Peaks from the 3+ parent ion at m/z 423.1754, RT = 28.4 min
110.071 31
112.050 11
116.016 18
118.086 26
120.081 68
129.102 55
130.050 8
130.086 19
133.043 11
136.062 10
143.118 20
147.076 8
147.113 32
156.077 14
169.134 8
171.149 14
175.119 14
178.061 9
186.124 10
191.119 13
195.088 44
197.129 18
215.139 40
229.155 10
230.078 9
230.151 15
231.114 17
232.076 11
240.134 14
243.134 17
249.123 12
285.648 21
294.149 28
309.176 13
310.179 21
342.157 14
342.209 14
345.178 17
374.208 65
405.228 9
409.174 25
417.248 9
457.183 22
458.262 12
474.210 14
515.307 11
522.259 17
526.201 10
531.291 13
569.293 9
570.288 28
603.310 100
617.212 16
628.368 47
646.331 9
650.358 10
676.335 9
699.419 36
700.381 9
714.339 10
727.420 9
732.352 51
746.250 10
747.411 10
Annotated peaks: 147.113: y1 +K; 294.149: y2 +M[+15.9949]; 409.174: y3 +D; 522.259: y4 +I; 195.088: b2 +GH; 342.157: b3 +F; 457.183: b4 +D; 617.212: b5 +C[+57.0215]; 746.250: b6 +E; 129.102: y1-H2O; 130.086: y1-NH3; 230.151: y2-CH4SO; 345.178: y3-CH4SO; 458.262: y4-CH4SO; 110.071: imm(H); 120.081: imm(F); 133.043: imm(C(cam))
Best hit: GHFDC[+57.0215]EIDM[+15.9949]K, 99%
Modified residues: carbamidomethylation on C5 and oxidation on M9
Elemental formula: C52H78N14O19S2
Bond coverage: 8 of 9
Protein: adenosylhomocysteinase (ahcy, Q803T5)
Protein's organism: Danio rerio
Measured neutral mass: 1266.504 Da
Peptide ends: one end was not made by the enzyme

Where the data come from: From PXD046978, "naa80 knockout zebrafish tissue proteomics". Taxon: Danio rerio. Sample details: material: gut; genotype: wild type. Proteins were subjected to digestion with trypsin. Fragmentation was carried out by HCD, with Orbitrap Exploris 480 as the instrument.